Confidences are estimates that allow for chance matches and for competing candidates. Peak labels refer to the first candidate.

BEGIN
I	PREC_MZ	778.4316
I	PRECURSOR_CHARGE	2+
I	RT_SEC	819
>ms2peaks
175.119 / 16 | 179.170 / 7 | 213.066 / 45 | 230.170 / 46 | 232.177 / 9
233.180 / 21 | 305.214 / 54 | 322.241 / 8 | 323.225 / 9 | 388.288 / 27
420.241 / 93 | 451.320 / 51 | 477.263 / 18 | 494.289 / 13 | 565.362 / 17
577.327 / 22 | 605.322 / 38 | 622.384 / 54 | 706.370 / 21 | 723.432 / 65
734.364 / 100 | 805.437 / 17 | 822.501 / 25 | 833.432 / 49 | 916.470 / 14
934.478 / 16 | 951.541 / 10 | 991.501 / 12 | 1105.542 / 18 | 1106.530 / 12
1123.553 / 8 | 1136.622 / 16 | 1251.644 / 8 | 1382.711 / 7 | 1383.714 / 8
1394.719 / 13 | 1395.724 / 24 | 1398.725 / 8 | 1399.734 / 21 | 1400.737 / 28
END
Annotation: {"y1": 451.320, "y2": 565.362, "y3": 622.384, "y4": 723.432, "y5": 822.501, "y6": 951.541, "y8": 1136.622, "b1": 420.241, "b2": 477.263, "b3": 605.322, "b4": 734.364, "b5": 833.432, "b6": 934.478, "b7": 991.501, "b8": 1105.542, "b6-H2O": 916.470, "a3": 577.327, "a4": 706.370, "a5": 805.437, "intact tag": 305.214}
Putative peptide: (+304.21)-DGQEVTGNK(+304.21)
Chance of being right: 0.99
Modified residues: a TMTpro tag on the N-terminus and a TMTpro tag on K9
Molecular formula: C53[13C]14H112N14[15N]4O23
Theoretical neutral mass: 1554.8499 Da
Bond coverage: 8 of 8
Measured neutral mass: 1554.849 Da

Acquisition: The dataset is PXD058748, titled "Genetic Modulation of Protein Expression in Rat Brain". Sample source (organism): Rattus norvegicus. The digesting enzyme was trypsin. Spectra were acquired by HCD fragmentation; the instrument was Orbitrap Fusion.